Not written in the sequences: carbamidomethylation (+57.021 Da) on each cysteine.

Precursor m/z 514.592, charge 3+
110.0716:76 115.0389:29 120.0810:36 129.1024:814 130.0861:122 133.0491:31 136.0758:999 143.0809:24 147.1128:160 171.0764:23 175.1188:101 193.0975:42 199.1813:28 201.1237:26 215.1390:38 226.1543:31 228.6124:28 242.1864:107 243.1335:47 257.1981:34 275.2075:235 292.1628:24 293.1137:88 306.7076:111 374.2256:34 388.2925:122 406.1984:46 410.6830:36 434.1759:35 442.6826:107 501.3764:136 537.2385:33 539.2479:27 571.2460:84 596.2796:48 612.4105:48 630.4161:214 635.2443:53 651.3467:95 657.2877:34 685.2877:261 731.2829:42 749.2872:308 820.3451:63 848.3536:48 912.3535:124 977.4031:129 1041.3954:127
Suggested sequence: SM[+15.9949]REDGGYEIIKK
P(correct): 0.99
Matched intensity: 80%; Bond coverage: 7 of 12; Protein match: Glutamine synthetase (LOC101261030, A0A3Q7GIP0); Position in protein: 256-268; Order not shown by the fragments: S1-D5
Fragment ions: 136.08 (immonium Y), 129.10 (y1-H2O+), 749.29 (b7+), 685.29 (b7-CH4SO+), 275.21 (y2+), 630.42 (y5+), 147.11 (y1+), 501.38 (y4+), 1041.40 (b9+), 912.35 (b8+), 130.09 (y1-NH3+), 388.29 (y3+), 306.71 (y5-H2O++), 242.19 (int IK), 293.11 (int YE), 571.25 (b5-CH4SO+), 635.24 (b5+), 612.41 (y5-H2O+), 848.35 (b8-CH4SO+), 243.13 (int EI), 406.20 (int YEI), 731.28 (b7-H2O+), 215.14 (int EI-CO), 257.20 (y2-H2O+), 171.08 (b2-CH4SO+)

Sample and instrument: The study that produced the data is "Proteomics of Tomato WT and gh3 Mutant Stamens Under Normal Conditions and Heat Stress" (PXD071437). In terms of species, the sample is from Solanum lycopersicum. The sample: strain: Micro-Tom; material: stamens from 10 mm floral buds. Digested with trypsin. The peptides were measured on Q Exactive.